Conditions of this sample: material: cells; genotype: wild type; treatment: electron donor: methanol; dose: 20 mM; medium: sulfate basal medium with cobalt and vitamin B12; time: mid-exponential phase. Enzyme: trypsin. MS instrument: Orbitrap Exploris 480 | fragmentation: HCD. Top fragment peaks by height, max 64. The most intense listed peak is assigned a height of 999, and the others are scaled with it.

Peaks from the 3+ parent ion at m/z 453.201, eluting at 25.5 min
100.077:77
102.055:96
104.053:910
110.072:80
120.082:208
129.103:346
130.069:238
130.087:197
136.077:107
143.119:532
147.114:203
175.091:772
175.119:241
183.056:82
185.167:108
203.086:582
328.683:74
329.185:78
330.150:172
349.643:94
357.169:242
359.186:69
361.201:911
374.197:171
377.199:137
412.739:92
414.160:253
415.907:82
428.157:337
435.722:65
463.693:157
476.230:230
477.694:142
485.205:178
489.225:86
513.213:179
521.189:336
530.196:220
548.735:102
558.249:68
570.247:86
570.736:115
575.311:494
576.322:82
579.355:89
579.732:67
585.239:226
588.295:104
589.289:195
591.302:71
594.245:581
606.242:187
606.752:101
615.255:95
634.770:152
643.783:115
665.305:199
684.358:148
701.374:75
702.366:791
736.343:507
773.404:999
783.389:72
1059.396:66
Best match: AVSMPMAEVAADK, carrying a calcium ion in place of two protons (+37.947 Da) at an undetermined site (prob. 25%)
Peak identities:
mz,ion
104.05,imm(M)
129.10,y1-H2O
130.09,y1-NH3
143.12,a2
147.11,y1
428.16,y8-NH3 2+
485.21,y9 2+
585.24,y11-H2O 2+
594.25,y11 2+
634.77,y12-H2O 2+
643.78,y12 2+